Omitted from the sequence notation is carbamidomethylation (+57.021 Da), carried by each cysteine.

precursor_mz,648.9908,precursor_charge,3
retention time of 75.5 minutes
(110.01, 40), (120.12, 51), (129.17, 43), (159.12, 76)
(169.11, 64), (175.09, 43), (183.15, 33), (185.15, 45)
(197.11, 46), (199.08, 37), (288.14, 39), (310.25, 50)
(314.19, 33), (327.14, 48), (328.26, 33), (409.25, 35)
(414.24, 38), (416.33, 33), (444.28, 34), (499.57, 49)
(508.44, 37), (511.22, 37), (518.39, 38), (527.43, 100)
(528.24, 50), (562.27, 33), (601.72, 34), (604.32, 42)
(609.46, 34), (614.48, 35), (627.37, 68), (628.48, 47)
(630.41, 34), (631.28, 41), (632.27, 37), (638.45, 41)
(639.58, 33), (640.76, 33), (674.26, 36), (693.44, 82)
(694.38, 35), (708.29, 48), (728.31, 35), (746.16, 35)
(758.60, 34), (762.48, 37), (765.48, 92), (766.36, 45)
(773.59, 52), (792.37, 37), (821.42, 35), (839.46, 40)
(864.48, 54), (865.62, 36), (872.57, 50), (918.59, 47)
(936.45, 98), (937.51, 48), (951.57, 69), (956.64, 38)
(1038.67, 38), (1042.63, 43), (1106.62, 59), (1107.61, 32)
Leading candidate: EATEPVLVGLDEEM[+15.9949]QLR (very strong, 99%)
Modifications: oxidation on M14
Precursor mass error: -0.2 ppm
From protein: Uncharacterized protein (TGME49_224700, S8F0H4)
Measured neutral mass: 1943.951 Da
What each peak is:
(110.01, 40) [?], (120.12, 51) [?], (129.17, 43) [?], (159.12, 76) [?]
(169.11, 64) [?], (175.09, 43) [y1], (183.15, 33) [?], (185.15, 45) [?]
(197.11, 46) [?], (199.08, 37) [?], (288.14, 39) [y2], (310.25, 50) [?]
(314.19, 33) [?], (327.14, 48) [?], (328.26, 33) [?], (409.25, 35) [?]
(414.24, 38) [?], (416.33, 33) [y3], (444.28, 34) [?], (499.57, 49) [?]
(508.44, 37) [?], (511.22, 37) [?], (518.39, 38) [?], (527.43, 100) [?]
(528.24, 50) [?], (562.27, 33) [?], (601.72, 34) [?], (604.32, 42) [?]
(609.46, 34) [?], (614.48, 35) [?], (627.37, 68) [b6 or b12^2], (628.48, 47) [?]
(630.41, 34) [?], (631.28, 41) [?], (632.27, 37) [?], (638.45, 41) [?]
(639.58, 33) [?], (640.76, 33) [?], (674.26, 36) [?], (693.44, 82) [?]
(694.38, 35) [?], (708.29, 48) [?], (728.31, 35) [?], (746.16, 35) [?]
(758.60, 34) [?], (762.48, 37) [?], (765.48, 92) [b14^2], (766.36, 45) [?]
(773.59, 52) [?], (792.37, 37) [?], (821.42, 35) [y6], (839.46, 40) [b8]
(864.48, 54) [?], (865.62, 36) [?], (872.57, 50) [?], (918.59, 47) [?]
(936.45, 98) [y7], (937.51, 48) [y7 iso1], (951.57, 69) [?], (956.64, 38) [?]
(1038.67, 38) [?], (1042.63, 43) [?], (1106.62, 59) [y9], (1107.61, 32) [y9 iso1]

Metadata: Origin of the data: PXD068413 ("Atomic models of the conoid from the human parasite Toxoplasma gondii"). Sample from Toxoplasma gondii. Protease used: trypsin. For these measurements the instrument was Orbitrap Eclipse. Fragment m/z values are accurate only to about 0.5.